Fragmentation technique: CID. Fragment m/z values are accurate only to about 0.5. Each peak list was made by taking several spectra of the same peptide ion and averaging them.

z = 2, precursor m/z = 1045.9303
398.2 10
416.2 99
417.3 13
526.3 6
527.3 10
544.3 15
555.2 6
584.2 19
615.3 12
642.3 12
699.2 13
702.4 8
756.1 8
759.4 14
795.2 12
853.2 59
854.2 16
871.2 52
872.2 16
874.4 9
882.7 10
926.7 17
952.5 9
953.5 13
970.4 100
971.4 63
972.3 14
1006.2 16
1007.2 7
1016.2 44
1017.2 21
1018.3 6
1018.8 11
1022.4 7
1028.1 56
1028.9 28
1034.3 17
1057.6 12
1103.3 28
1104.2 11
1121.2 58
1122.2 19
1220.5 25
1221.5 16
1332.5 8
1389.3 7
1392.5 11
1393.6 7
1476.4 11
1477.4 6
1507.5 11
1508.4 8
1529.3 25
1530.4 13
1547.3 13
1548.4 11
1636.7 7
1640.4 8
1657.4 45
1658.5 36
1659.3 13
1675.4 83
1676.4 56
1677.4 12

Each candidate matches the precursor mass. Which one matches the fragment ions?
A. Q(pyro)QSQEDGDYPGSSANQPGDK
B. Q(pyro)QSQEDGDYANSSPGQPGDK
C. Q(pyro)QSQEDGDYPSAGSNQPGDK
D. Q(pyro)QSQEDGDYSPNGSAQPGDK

Option D, Q(pyro)QSQEDGDYSPNGSAQPGDK. Matched b and y ions by option: 16 for A, 18 for B, 16 for C and 24 for D.

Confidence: very high
Fragment assignments:
- 398.2: y4-H2O
- 416.2: y4
- 417.3: y4 iso1
- 526.3: y5-H2O
- 544.3: y5
- 584.2: b5
- 615.3: y6
- 699.2: b6
- 702.4: y7
- 756.1: b7
- 759.4: y8
- 853.2: b8-H2O
- 871.2: b8
- 872.2: b8 iso1
- 970.4: y10
- 971.4: y10 iso1
- 1034.3: b9
- 1103.3: b10-H2O
- 1104.2: b10-H2O iso1
- 1121.2: b10
- 1122.2: b10 iso1
- 1220.5: y12
- 1221.5: y12 iso1
- 1332.5: b12
- 1389.3: b13
- 1392.5: y14
- 1393.6: y14 iso1
- 1476.4: b14
- 1477.4: b14 iso1
- 1507.5: y15
- 1508.4: y15 iso1
- 1636.7: y16